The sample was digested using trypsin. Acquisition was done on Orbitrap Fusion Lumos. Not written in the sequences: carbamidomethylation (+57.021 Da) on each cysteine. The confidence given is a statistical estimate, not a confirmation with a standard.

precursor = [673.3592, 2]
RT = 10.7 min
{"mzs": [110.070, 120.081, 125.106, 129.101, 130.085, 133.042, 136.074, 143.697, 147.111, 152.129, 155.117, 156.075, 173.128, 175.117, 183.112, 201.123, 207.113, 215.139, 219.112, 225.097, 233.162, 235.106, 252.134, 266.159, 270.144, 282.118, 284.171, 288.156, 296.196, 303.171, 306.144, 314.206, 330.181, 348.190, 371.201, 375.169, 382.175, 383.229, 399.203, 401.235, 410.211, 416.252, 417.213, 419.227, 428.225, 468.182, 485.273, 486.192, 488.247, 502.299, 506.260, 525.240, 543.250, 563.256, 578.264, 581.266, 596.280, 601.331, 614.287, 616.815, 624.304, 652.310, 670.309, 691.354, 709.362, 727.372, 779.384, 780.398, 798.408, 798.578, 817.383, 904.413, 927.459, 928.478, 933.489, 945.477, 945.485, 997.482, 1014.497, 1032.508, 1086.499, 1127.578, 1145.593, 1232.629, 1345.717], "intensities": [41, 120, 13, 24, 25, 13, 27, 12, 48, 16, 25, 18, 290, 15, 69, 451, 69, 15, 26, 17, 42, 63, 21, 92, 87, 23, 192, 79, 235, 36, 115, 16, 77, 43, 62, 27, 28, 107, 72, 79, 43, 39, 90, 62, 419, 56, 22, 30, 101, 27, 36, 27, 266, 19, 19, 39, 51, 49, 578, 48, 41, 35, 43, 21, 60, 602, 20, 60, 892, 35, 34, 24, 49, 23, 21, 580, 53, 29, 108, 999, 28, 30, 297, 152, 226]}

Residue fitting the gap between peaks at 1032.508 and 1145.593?
The step is 113.085; leucine or isoleucine (L/I) has residue mass 113.084 and matches it.

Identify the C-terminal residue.
Lysine (K).

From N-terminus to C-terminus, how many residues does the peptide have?
13 residues long.

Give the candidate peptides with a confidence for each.
LSLSFALADGSHK
How sure: high

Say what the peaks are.
1032.508 y10, 798.408 y8, 727.372 y7, 945.477 y9, 614.287 y6, 201.123 b2, 428.225 y4, 1145.593 y11, 173.128 a2, 543.250 y5, 296.196 b3-H2O, 284.171 y2, 1232.629 y12, 120.081 immonium F, 306.144 int(SFA), 1014.497 y10-H2O, 383.229 b4-H2O, 266.159 y2-H2O, 270.144 int(SLS-H2O), 401.235 b4, 288.156 int(SLS), 330.181 int(LSF-H2O), 183.112 b2-H2O, 207.113 int(SF-CO), 235.106 int(SF), 419.227 int(LSFA), 371.201 y3, 709.362 y7-H2O, 780.398 y8-H2O, 596.280 y6-H2O, 927.459 y9-H2O, 601.331 b6-H2O, 616.815 y12²⁺, 147.111 y1, 348.190 int(LSF), 410.211 y4-H2O, 110.070 immonium H, 1127.578 y11-H2O, 525.240 y5-H2O, 219.112 int(FA), 130.085 y1-NH3, 129.101 y1-H2O, 282.118 int(GSH), 225.097 int(SH), 314.206 b3

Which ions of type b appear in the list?
b2, b3 and b4.

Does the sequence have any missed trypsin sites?
It has none.

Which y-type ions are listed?
y1, y2, y3, y4, y5, y6, y7, y8, y9, y10, y11 and y12.

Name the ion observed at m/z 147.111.
The ion at m/z 147.111 is y1, corresponding to the last residue (K), charge 1+.